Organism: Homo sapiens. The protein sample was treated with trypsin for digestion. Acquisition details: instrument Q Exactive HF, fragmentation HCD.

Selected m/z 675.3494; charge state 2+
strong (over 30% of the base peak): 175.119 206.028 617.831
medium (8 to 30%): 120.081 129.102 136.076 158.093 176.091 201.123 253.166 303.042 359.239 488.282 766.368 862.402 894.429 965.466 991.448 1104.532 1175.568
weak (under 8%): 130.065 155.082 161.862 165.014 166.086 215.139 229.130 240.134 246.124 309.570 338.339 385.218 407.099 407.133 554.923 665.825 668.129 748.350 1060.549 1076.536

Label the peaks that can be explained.
175.119 (y1+ +R) | 359.239 (y3+ +LA) | 488.282 (y4+ +E) | 766.368 (y6+ +YD) | 894.429 (y7+ +Q) | 965.466 (y8+ +A) | 617.831 (y10++ +IR) | 385.218 (b3+ +DIR) | 862.402 (b7+) | 991.448 (b8+ +E) | 1104.532 (b9+ +L) | 1175.568 (b10+ +A) | 158.093 (y1-NH3+) | 229.130 (y2-NH3+) | 201.123 (a2+) | 1076.536 (a9+) | 136.076 (immonium Y)

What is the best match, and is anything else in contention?
DIRAQYDELAR - 99%

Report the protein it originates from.
Keratin, type I cytoskeletal 18 (KRT18, P05783), residues 251 to 261.

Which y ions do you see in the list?
y1, y3, y4, y6, y7, y8 and y10.

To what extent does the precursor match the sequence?
The theoretical value, m/z 675.3440, yields a relative error of +7.9 ppm.

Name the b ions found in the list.
b3, b7, b8, b9 and b10.